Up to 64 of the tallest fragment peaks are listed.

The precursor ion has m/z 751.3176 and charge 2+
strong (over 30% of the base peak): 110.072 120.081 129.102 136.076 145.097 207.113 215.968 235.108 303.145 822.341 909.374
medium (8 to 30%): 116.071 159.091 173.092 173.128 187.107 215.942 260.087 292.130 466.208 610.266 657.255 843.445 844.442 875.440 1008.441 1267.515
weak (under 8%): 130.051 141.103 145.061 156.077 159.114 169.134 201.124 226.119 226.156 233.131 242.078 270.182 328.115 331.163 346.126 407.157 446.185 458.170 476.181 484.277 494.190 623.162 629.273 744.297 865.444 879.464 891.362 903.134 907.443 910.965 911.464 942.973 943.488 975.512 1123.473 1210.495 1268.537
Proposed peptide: SFGSDVSPDGSYHF, 99%
PTMs: none
Chemical formula: C67H88N16O24
Calculated mass: 1500.6157 Da
Precursor error: +3.3 ppm
Intensity explained: 56%
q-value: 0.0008
Peak labels: 207.11 a2, 822.34 y7, 235.11 b2, 909.37 y8, 303.15 y2, 120.08 immonium F, 110.07 immonium H, 136.08 immonium Y, 610.27 y5, 292.13 b3, 1267.52 y12, 187.11 internal VS, 466.21 y3, 260.09 internal GSD, 1008.44 y9, 476.18 b5-H2O, 446.19 y8-H2O++, 242.08 internal GSD-H2O, 407.16 internal FGSD, 494.19 b5, 1123.47 y10, 891.36 y8-H2O, 159.11 internal VS-CO, 1210.50 y11, 145.06 internal GS

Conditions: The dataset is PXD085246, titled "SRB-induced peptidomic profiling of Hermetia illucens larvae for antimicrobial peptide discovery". Biological source: Hermetia illucens. Recorded for this sample: material: whole larvae; time: fifth-instar larvae, 24 h after challenge; treatment: untreated control; extract: 8 M urea lysate, ultrafiltration filtrate (peptides). The experiment did not involve protease digestion of the sample. MS2 spectra: HCD, acquired on Q Exactive HF-X.